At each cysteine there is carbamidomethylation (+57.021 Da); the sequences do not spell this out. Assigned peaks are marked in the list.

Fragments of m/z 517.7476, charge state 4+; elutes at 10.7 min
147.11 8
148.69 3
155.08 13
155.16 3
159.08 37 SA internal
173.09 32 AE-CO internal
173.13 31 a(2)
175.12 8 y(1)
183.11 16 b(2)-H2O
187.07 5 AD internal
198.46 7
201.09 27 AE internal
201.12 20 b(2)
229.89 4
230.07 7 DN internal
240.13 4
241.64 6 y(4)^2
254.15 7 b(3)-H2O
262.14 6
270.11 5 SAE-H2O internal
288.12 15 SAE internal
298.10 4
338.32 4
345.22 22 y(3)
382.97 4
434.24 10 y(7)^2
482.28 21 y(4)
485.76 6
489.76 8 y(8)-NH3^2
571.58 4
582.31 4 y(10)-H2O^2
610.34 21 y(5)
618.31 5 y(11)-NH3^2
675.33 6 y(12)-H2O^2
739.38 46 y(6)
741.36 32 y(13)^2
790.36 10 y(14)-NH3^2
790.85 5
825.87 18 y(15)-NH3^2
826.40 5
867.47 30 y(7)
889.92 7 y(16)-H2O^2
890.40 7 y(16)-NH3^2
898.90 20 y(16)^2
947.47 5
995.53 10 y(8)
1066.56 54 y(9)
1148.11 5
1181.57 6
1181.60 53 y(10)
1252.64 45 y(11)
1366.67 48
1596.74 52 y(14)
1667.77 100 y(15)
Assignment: ISAEADNN[+0.9840]ADAQKEQHGIR (prob. 0.55) / ISAEADN[+0.9840]NADAQKEQHGIR (prob. 0.45)
Same sequence; the site is what is uncertain.
Source protein: Trehalose-6-phosphate synthase (SMACR_06043, A0A8S8ZHB7) | Position in protein: 478-496

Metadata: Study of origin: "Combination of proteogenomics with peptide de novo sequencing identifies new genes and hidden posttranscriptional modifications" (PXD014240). The biological source of the sample is Sordaria macrospora. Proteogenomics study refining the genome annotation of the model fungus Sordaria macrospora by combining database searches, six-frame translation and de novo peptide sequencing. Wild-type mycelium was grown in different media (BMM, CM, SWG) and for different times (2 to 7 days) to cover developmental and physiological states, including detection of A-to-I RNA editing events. Conditions of this sample: strain: R19027 (wild type); genotype: wild type; genome: PRJNA391581; material: mycelium; time: 7 days; medium: BMM liquid medium; method: trypsin digestion, pH 8. Proteolysis was carried out with trypsin.